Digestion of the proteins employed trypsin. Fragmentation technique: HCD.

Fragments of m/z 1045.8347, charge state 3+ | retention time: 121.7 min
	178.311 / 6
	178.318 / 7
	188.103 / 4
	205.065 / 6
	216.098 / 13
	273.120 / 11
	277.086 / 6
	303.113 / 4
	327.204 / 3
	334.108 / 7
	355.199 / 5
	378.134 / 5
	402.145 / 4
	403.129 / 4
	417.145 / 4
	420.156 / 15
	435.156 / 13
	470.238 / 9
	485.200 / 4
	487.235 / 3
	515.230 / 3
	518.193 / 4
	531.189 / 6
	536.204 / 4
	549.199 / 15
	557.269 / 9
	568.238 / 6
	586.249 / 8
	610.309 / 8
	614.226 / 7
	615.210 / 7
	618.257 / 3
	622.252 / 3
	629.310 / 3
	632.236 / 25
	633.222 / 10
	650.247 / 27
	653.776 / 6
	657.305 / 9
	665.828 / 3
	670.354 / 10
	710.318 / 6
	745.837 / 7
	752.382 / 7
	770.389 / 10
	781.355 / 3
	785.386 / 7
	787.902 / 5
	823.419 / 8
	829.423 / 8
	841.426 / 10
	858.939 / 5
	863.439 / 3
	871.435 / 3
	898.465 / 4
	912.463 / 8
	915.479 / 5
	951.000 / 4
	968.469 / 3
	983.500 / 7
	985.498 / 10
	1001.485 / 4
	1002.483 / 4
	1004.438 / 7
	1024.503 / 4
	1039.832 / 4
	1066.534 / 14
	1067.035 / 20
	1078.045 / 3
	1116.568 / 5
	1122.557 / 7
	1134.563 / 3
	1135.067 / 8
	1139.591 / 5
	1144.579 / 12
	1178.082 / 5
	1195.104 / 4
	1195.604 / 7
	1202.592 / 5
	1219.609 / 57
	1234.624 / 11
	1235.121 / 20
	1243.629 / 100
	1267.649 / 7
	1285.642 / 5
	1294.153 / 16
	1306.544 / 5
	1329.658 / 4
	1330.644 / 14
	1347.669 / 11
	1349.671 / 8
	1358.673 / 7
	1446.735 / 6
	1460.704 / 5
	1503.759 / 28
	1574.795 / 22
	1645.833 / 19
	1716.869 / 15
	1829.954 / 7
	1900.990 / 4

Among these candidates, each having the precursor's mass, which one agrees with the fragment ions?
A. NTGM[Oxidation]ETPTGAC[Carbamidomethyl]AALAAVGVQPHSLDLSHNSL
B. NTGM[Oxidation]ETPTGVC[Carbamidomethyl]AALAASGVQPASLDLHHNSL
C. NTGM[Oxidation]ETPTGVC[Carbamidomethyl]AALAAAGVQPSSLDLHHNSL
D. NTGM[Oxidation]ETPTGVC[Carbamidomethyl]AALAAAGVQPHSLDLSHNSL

D, i.e. NTGM[Oxidation]ETPTGVC[Carbamidomethyl]AALAAAGVQPHSLDLSHNSL. Matched fragment ions of the b and y series: 24 for A, 25 for B, 32 for C and 37 for D.

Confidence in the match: 0.99
Annotation:
188.103	a2
205.065	int(GM[Oxidation])
216.098	b2
273.120	b3
277.086	int(M[Oxidation]E)
303.113	int(C[Carbamidomethyl]AA)
327.204	int(AALA)
334.108	int(GM[Oxidation]E)
355.199	int(PTGV)
378.134	int(M[Oxidation]ET)
402.145	b4-H2O
403.129	b4-NH3
420.156	b4
435.156	int(TGM[Oxidation]E)
470.238	y4
485.200	b5-CH4SO
515.230	int(PTGVC[Carbamidomethyl])
531.189	b5-H2O
549.199	b5
557.269	y5
586.249	b6-CH4SO
610.309	y11^2+
622.252	a6
632.236	b6-H2O
633.222	b6-NH3
650.247	b6
665.828	y12-NH3^2+
670.354	y6
752.382	y14^2+
785.386	y7
787.902	y15^2+
823.419	y16^2+
858.939	y17^2+
898.465	y8
915.479	y18^2+
951.000	y19^2+
968.469	y9-NH3
985.498	y9
1004.438	b10
1024.503	p-CH4SO^3+
1039.832	p-H2O^3+
1066.534	y21^2+
1067.035	y21^2+ iso1
1122.557	y10
1144.579	y23^2+
1195.104	y24^2+
1195.604	y24^2+ iso1
1202.592	y11-NH3
1219.609	y11
1234.624	y25-H2O^2+
1235.121	y25-NH3^2+
1243.629	y25^2+
1285.642	y26-NH3^2+
1294.153	y26^2+
1306.544	b13
1329.658	y12-H2O
1330.644	y12-NH3
1347.669	y12
1349.671	y27-H2O^2+
1358.673	y27^2+
1446.735	y13
1460.704	y29^2+
1503.759	y14
1574.795	y15
1645.833	y16
1716.869	y17
1829.954	y18
1900.990	y19